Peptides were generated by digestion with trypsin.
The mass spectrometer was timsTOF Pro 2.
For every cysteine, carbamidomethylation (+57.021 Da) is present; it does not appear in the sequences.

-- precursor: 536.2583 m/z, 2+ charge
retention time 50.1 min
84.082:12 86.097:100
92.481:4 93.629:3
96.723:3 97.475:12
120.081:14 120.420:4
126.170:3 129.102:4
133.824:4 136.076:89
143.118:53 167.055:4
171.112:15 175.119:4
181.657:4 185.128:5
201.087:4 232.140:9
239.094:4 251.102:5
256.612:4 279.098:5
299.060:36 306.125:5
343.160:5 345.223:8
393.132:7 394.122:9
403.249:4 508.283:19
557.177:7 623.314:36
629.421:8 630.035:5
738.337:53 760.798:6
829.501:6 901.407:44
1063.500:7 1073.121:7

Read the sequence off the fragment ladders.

Precursor: m/z 536.2583; charge: 2+; neutral mass: 1070.502 Da.

y ions in order from the C-terminus, measured from water plus a proton (19.018):
y1 175.119: +156.101 = R
y2 232.140: +57.021 = G
y3 345.223: +113.083 = L/I
y4 508.283: +163.060 = Y
y5 623.314: +115.031 = D
y6 738.337: +115.023 = D
y7 901.407: +163.070 = Y
End of the y ladder to MH+: 170.10 = maybe A + V, or G + L/I; order not shown

Result: (170.10 Da)YDDYLGR, incomplete where a mass is shown. Any L could be I.

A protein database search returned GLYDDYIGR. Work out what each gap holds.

170.10 Da is GL, whose residues add up to 170.106.
The whole peptide comes to 1070.503 Da, against 1070.502 measured.

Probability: 99%
What each peak is: y(1) (175.119); y(2) (232.140); y(3) (345.223); y(4) (508.283); y(5) (623.314); y(6) (738.337); y(7) (901.407); b(2) (171.112); a(2) (143.118); internal YD-CO (251.102); internal YD (279.098); internal YDD (394.122); immonium L/I (86.097); immonium Y (136.076)